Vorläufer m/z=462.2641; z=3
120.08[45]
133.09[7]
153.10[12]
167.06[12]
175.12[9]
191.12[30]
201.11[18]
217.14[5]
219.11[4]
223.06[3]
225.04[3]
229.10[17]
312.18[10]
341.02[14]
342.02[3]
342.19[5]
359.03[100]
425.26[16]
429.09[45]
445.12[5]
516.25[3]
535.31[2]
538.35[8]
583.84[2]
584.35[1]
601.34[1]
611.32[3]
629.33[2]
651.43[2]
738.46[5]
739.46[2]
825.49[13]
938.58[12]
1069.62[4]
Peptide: AFPMLSSLILHR
Confidence: 99%
Lower-ranked matches: none in contention
Elemental formula: C64H105N17O15S
Precursor error: +0.6 ppm
Matched intensity: 49%
Cleavages seen: 10 of 11
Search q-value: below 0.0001
Protein match: Ras-responsive element-binding protein 1 (Rreb1, Q3UH06)
Protein's organism: Mus musculus
Order not fixed by the main ion series: A1-F2
Labelled peaks: 120.08 is imm(F), 175.12 is y1, 191.12 is a2, 201.11 is int(PM-CO), 219.11 is b2, 229.10 is int(PM), 312.18 is y2, 342.19 is int(PML), 425.26 is y3, 516.25 is int(PMLSS), 535.31 is y9++, 538.35 is y4, 583.84 is y10++, 629.33 is int(PMLSSL), 651.43 is y5, 738.46 is y6, 825.49 is y7, 938.58 is y8, 1069.62 is y9

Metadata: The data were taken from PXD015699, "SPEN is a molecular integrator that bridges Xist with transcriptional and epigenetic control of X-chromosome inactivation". The sample originates from Mus musculus. Recorded for this sample: material: nuclear extract; extract: GFP-trap immunoprecipitate. The sample was digested using trypsin. The fragmentation method was HCD, and the measurements were made on Q Exactive HF-X.